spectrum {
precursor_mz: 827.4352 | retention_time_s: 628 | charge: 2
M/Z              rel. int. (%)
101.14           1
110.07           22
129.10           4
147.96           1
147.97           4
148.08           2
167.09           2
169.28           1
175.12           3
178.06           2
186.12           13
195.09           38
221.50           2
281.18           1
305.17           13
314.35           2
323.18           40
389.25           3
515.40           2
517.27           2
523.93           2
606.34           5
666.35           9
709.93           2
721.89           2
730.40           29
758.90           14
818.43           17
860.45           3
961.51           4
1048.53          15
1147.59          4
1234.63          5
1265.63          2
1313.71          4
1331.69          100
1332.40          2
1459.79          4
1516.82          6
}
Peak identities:
110.07 immonium H
167.09 a2+
175.12 y1+
186.12 internal GK
195.09 b2+
305.17 b3-H2O+
323.18 b3+
389.25 y3+
606.34 b6+
666.35 y13++
730.40 y14++
758.90 y15++
818.43 parent-H2O++
860.45 y8+
961.51 y9+
1048.53 y10+
1147.59 y11+
1234.63 y12+
1265.63 b13+
1331.69 y13+
1459.79 y14+
1516.82 y15+
Proposed sequence: HGKPSVSTEGGVETLR (prob. 99%)
Modified residues: none; Monoisotopic mass: 1652.8482 Da; Error: +4.6 ppm; Explained intensity: 91%; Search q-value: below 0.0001; Protein match: Uncharacterized protein (C3Y92_02555, A0A4P6HGT0); Residues: 104-119

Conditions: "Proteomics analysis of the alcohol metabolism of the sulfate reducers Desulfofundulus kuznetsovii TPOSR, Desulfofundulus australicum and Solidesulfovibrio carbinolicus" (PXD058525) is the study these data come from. Sample details: material: cells; genotype: wild type; treatment: electron donor: ethanol; dose: 20 mM; medium: sulfate basal medium with cobalt and vitamin B12; time: mid-exponential phase. The sample was digested using trypsin. Setup: Orbitrap Exploris 480, HCD.